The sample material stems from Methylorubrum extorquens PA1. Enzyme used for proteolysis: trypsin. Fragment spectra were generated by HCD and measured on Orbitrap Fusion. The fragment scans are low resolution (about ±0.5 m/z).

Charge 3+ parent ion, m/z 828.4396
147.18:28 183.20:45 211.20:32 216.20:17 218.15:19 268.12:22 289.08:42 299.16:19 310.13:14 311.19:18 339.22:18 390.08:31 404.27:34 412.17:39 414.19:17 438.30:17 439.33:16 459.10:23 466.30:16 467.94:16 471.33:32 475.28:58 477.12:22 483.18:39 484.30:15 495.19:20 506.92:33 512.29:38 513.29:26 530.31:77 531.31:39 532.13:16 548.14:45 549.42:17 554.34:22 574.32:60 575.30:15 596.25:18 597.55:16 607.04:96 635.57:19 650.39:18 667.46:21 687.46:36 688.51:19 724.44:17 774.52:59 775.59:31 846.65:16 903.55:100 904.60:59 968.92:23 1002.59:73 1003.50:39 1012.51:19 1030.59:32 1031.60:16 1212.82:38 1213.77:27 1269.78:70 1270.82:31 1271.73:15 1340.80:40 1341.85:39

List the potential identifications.
SSNTSAPSLNALAGPLVESLVADAAK
Confidence: firm, 99%

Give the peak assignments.
y1 (147.18); y2 (218.15); y4 (404.27); y5 (475.28); y6 (574.32); y7 (687.46); y8 (774.52); y9 (903.55); y10 (1002.59); y12 (1212.82); y12^2+ (607.04); y13 (1269.78); y13^2+ (635.57); y14 (1340.80); y20^2+ (968.92); b3 (289.08); b4 (390.08); b5 (477.12); b6 (548.14); b11 (1030.59); b6-18 (530.31); b11-18 (1012.51); b18-18^2+ (846.65); y6 isotope (575.30); y7 isotope (688.51); y8 isotope (775.59); y9 isotope (904.60); y10 isotope (1003.50); b11 isotope (1031.60); y12 isotope (1213.77); y13 isotope (1270.82); y14 isotope (1341.85)

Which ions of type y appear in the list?
y1, y2, y4, y5, y6, y7, y8, y9, y10, y12, y13, y14 and y20.

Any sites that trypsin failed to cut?
The peptide contains none.